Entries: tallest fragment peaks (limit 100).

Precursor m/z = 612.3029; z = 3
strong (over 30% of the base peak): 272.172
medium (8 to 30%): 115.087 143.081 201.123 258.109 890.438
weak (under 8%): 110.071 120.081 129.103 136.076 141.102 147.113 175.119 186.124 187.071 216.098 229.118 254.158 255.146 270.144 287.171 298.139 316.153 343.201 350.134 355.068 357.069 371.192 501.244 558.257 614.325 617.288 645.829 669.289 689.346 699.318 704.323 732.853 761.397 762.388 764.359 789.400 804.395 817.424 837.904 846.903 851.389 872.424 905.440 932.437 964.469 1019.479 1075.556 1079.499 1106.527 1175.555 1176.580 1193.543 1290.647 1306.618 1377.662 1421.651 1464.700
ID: AADLSSNTK[Carbamidomethyl]EFINDPR, 0.90
Chemical formula: C77H123N23O29
Calculated mass: 1833.8857 Da
Precursor mass error: +0.6 ppm
Matched intensity: 77%
Backbone bonds with an ion: 12 of 15
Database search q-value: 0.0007
Source protein: ATP synthase subunit J, mitochondrial (ATP18, P81450)
Residues: 30-45
Taxon: Saccharomyces cerevisiae
Observed mass: 1833.887 Da
Order not fixed by the main ion series: N7-T8, N13-D14
Ions assigned: 115.087 a2, 120.081 imm(F), 143.081 b2, 175.119 y1, 187.071 AD internal, 201.123 LS internal, 216.098 NT internal, 229.118 DL internal, 255.146 y2-NH3, 258.109 b3, 272.172 y2, 287.171 TK[Carbamidomethyl] internal, 298.139 DLS-H2O internal, 316.153 DLS internal, 343.201 a4, 371.192 b4, 501.244 y4, 614.325 y5, 645.829 y10 2+, 689.346 y11 2+, 732.853 y12 2+, 761.397 y6, 789.400 y13 2+, 837.904 y14-H2O 2+, 846.903 y14 2+, 872.424 y7-H2O, 890.438 y7, 1075.556 y8, 1290.647 y10, 1377.662 y11, 1464.700 y12

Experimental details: This sample is of Saccharomyces cerevisiae origin. Mitochondria solubilised in digitonin for blue-native PAGE slices, or in Laemmli buffer for SDS-PAGE sections; in-gel tryptic digestion; nano-LC C18 reversed phase; Orbitrap Exploris 480, positive mode, data-dependent HCD MS/MS, label-free. Recorded for this sample: material: mitochondria. Proteins were cut into peptides with trypsin. Spectra from Orbitrap Exploris 480.